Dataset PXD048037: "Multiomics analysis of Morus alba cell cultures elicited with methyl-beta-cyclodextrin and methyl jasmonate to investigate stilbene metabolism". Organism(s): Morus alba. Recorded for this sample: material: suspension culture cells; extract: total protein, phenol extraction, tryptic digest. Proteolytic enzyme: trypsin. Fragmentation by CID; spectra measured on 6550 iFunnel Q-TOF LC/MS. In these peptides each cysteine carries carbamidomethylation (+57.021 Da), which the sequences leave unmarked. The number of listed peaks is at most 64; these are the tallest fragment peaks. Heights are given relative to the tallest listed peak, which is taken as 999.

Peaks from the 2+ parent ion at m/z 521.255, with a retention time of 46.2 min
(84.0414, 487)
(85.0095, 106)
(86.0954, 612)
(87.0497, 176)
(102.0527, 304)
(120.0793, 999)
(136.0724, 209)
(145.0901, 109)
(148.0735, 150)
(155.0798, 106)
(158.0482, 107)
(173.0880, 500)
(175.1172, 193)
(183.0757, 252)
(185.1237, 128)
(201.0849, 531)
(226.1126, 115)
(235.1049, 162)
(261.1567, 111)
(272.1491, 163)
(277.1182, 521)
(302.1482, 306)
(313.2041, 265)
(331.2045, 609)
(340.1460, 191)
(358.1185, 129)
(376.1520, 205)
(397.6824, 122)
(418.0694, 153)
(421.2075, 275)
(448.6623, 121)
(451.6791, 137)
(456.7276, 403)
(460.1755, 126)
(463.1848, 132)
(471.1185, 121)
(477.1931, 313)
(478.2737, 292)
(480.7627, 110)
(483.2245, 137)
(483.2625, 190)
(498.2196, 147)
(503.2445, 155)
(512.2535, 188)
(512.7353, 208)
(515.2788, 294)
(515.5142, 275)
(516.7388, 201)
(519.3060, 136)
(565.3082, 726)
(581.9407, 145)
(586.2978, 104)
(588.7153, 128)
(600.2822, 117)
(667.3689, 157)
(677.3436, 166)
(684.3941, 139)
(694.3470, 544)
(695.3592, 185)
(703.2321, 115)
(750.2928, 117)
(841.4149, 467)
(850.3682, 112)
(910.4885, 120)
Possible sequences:
#1 EAFESFGVR - 0.99
PTMs: none
Molecular formula: C47H68N12O15
Fragment matches: 102.05 = a1 | 120.08 = Imm-F | 173.09 = a2 | 175.12 = y1 | 183.08 = b2-H2O | 201.08 = b2 | 331.20 = y3 | 421.21 = y7++ | 456.73 = y8++ | 477.19 = b4 | 478.27 = y4 | 512.74 = precursor-NH3++ | 565.31 = y5 | 694.35 = y6 | 750.29 = b7-H2O | 841.41 = y7